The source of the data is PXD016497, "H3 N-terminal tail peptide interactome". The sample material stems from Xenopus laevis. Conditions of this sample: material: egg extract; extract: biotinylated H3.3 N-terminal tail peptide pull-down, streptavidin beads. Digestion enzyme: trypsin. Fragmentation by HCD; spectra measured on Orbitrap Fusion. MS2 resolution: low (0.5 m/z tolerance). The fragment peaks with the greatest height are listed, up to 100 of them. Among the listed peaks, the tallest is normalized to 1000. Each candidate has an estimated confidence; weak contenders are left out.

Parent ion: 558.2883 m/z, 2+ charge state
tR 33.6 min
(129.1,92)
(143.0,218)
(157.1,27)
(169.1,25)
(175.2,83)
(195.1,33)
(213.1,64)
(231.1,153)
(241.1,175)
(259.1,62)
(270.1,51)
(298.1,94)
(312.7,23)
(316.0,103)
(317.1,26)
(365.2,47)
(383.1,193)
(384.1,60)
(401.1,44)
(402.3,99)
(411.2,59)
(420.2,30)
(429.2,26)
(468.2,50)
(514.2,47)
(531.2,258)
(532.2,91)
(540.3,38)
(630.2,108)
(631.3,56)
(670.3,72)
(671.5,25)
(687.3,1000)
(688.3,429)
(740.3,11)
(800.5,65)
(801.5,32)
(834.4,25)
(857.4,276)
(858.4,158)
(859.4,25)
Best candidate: EEGIGVENLR [50%]; else EEGLGVENLR [50%]
Observed mass: 1114.562 Da
Peak identities under the best match:
157.1 → y1-H2O
175.2 → y1
231.1 → a2
241.1 → b2-H2O
259.1 → b2
270.1 → y2-H2O
298.1 → b3-H2O
316.0 → b3
401.1 → a4
402.3 → y3
411.2 → b4-H2O
468.2 → b5-H2O
514.2 → y4-NH3
531.2 → y4
532.2 → y4 iso1
630.2 → y5
631.3 → y5 iso1
670.3 → y6-NH3
687.3 → y6
688.3 → y6 iso1
800.5 → y7
801.5 → y7 iso1
857.4 → y8
858.4 → y8 iso1